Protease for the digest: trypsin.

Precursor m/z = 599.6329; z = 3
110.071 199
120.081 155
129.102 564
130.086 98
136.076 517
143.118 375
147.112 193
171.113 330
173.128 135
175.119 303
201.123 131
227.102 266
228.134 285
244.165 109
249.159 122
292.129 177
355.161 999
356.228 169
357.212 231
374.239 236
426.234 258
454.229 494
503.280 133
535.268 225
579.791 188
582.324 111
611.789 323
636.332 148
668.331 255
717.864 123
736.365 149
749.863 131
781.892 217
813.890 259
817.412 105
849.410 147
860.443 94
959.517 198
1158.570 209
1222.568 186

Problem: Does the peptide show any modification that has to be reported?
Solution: Yes, modified as follows: oxidation on M14.

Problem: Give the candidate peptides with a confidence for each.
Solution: VAGAYLGGDEKAEM(ox)LTR
Reliability: 99%

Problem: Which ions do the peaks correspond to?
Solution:
m/z 136.076: imm(Y)
m/z 143.118: a2
m/z 171.113: b2
m/z 611.789: y11^2+
m/z 175.119: y1
m/z 228.134: b3
m/z 813.890: y15^2+
m/z 668.331: y12^2+
m/z 781.892: y15-CH4SO^2+
m/z 1158.570: y11-CH4SO
m/z 579.791: y11-CH4SO^2+
m/z 1222.568: y11
m/z 292.129: int. GAY
m/z 736.365: y6
m/z 636.332: y12-CH4SO^2+
m/z 849.410: y16^2+
m/z 749.863: y13^2+
m/z 717.864: y13-CH4SO^2+
m/z 817.412: y16-CH4SO^2+

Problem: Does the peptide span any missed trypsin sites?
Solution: Missed cleavages: 1; C-terminal to K11.

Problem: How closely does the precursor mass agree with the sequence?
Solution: Expected m/z 599.6331; deviation -0.3 ppm.